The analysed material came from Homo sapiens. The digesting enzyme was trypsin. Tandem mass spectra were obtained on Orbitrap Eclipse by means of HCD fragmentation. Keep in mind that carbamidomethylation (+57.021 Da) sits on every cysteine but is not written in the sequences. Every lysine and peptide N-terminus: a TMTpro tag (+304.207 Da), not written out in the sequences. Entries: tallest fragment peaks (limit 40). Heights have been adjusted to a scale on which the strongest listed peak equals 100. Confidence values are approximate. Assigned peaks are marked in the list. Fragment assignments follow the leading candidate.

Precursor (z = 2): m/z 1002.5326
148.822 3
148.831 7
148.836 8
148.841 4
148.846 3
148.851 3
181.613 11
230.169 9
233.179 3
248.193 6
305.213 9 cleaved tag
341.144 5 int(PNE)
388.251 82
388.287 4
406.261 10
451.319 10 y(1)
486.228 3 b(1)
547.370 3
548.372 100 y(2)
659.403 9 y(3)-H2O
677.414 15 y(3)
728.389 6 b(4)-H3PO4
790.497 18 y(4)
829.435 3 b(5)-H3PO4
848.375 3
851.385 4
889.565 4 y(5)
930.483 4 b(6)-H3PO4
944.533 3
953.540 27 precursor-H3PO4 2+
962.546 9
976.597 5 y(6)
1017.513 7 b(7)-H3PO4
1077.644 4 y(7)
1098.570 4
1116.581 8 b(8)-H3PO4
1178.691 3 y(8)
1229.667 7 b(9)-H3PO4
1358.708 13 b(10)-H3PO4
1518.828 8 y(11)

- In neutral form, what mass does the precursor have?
  Take the m/z, subtract 1.00728, multiply what remains by 2, and you get 2003.051 Da.

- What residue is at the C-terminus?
  Lysine, i.e. K.

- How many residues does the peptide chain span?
  Residues: 12.

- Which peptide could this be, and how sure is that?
  T[Phospho]PNETTSVLEPK (confident, 99%)

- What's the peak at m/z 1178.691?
  The signal at m/z 1178.691 is annotated y(8): the last 8 residues (TTSVLEPK), charge 1+.

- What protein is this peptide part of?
  Arginine/serine-rich protein PNISR (PNISR, Q8TF01), residues 485 to 496.

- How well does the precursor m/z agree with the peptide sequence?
  Calc. m/z 1002.5309, error +1.7 ppm.

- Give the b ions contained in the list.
  b1.